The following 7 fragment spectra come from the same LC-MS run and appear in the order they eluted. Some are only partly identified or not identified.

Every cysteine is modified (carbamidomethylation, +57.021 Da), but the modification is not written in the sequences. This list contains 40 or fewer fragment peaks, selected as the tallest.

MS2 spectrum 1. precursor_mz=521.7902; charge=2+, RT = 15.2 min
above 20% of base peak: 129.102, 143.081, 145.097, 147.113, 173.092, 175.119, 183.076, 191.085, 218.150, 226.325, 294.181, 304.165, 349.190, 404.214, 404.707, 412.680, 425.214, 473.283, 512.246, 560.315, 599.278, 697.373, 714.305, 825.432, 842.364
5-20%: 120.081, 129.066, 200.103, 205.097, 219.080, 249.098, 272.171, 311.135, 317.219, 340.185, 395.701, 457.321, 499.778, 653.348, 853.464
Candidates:
* TASLNQRPR: 0.90
Protein match: Abl interactor 1 (Abi1, Q9QZM5)
Location: 224-232
Order not shown by the fragments: T1-A2, S3-R7
Interpreted peaks:
145.10: a2
173.09: b2
175.12: y1
272.17: y2
653.35: y5-NH3
853.46: y7-NH3
Looks chimeric with: EAQDSSSYR (2+, m/z 521.73): y3 425.21, y4 512.25, y5 599.28, y6 714.31, y7 842.36

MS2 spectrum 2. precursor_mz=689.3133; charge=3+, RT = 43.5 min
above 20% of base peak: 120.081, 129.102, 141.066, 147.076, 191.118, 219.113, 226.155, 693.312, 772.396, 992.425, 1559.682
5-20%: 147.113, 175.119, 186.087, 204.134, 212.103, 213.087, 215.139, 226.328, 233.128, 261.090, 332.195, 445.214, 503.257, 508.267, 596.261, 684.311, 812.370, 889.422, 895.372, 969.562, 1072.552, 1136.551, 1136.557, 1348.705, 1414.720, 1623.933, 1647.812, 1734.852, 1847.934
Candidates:
* ANPYKHFTDPDSPCFNR: 0.90
Order not shown by the fragments: A1-N2, P3-D9, D11-S12, C14-N16
Interpreted peaks:
120.08: imm(F)
175.12: y1
186.09: b2
596.26: y4
693.31: y5
895.37: y7
992.43: y8

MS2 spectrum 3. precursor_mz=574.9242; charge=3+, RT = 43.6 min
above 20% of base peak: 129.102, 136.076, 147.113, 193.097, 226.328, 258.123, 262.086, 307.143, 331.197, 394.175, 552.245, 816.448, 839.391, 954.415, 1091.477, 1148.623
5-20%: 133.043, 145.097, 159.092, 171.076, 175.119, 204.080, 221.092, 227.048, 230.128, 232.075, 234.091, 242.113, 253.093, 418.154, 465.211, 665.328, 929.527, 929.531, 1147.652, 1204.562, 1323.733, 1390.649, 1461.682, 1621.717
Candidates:
* TCAWIHDSSLSASCK: 0.99
Protein match: Prosaposin (Psap, P10960)
Location: 93-107
Order not shown by the fragments: none
Interpreted peaks:
129.10: y1-H2O
133.04: imm(C(cam))
147.11: y1
159.09: imm(W)
204.08: int. CA-CO
230.13: int. AW-CO
232.08: int. CA
234.09: a2
253.09: int. HD
258.12: int. AW
262.09: b2
307.14: y2
394.18: y3
418.15: int. CAW
465.21: y4
552.25: y5
665.33: y6
839.39: y8
954.42: y9
1091.48: y10
1204.56: y11
1390.65: y12
1461.68: y13
1621.72: y14

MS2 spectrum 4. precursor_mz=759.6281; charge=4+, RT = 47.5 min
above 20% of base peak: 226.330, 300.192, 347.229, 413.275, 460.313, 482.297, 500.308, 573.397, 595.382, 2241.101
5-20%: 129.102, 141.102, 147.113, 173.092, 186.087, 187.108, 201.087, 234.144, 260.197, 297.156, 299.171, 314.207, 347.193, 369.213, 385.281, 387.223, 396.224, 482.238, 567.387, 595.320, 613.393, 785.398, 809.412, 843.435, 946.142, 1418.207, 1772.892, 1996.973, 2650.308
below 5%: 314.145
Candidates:
* AEPAQNALPFSHSAGDRTQGLSHASSAISK: 0.90
Protein match: Homer protein homolog 1 (Homer1, Q9Z214)
Location: 164-193
Order not shown by the fragments: A1-E2, P3-A7, P9-F10, S11-H12, A14-A27
Interpreted peaks:
129.10: y1-H2O
147.11: y1
173.09: a2
201.09: b2
234.14: y2
297.16: int. PAQ
299.17: int. NAL
314.15: int. AQN
347.23: y3
396.22: int. NALP
482.24: int. PAQNA
595.32: int. PAQNAL
785.40: y23^3
843.44: y17^2
1418.21: y28^2
1772.89: y18
1996.97: y20
2241.10: y22
2650.31: y26-NH3

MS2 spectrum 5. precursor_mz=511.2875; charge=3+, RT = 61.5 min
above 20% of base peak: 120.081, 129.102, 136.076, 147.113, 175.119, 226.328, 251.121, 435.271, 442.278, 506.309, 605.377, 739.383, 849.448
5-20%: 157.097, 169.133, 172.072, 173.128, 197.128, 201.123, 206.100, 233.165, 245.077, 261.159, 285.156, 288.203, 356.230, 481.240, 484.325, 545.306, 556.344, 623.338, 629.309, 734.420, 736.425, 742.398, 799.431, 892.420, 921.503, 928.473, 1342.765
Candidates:
* SPVAKDVDLEFLAK: 0.60
Interpreted peaks:
120.08: imm(F)
129.10: y1-H2O
147.11: y1
157.10: a2
201.12: y2-NH3

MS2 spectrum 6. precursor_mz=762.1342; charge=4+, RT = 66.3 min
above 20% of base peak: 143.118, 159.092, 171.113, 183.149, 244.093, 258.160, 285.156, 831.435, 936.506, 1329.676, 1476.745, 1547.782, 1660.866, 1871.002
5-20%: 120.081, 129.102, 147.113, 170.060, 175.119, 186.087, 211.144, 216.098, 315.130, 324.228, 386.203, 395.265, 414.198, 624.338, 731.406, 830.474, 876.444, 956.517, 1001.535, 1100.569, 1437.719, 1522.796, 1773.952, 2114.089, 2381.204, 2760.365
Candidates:
* WVGGQHPCFIIAEIGQNHQGDLDVAKR: 0.60
Interpreted peaks:
120.08: imm(F)
159.09: imm(W)
175.12: y1
258.16: a2
1001.54: y9
1437.72: y13
2381.20: y21
2760.37: y25
Looks chimeric with: VANEPILAFTQGSPERDALQK (3+, m/z 762.07): y1 147.11, b2 171.11, b3 285.16, b4 414.20, b6 624.34, y8 956.52, y10 1100.57, y12 1329.68, y13 1476.75, y14 1547.78, y15 1660.87, y16 1773.95, y17 1871.00, y19 2114.09

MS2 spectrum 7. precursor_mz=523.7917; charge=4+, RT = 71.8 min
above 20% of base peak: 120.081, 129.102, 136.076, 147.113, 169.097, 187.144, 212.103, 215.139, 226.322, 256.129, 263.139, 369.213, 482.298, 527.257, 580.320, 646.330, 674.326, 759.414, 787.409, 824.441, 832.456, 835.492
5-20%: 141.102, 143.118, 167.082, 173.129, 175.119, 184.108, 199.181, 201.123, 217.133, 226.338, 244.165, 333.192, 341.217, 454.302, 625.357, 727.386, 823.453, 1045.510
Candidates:
* SRPEGFLPASLLPFPAHGAK: 0.90
Protein match: SH3 domain-containing kinase-binding protein 1 (Sh3kbp1, Q925Q9)
Location: 173-192
Order not shown by the fragments: S1-G5, P8-L12, P15-A19
Interpreted peaks:
120.08: imm(F)
129.10: y1-H2O
147.11: y1
201.12: y2-NH3
256.13: int. PAS
369.21: int. LPAS
482.30: int. PASLL
527.26: b5
580.32: y6
646.33: a6
674.33: b6
727.39: y7
759.41: a7
787.41: b7
824.44: y8

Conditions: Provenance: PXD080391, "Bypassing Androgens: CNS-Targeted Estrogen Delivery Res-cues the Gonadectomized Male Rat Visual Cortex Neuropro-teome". The sample analysed here came from Rattus norvegicus. Sample details: strain: Brown Norway; material: visual cortex; treatment: orchiectomy. Digestion enzyme: trypsin. Data were collected on Orbitrap Exploris 480.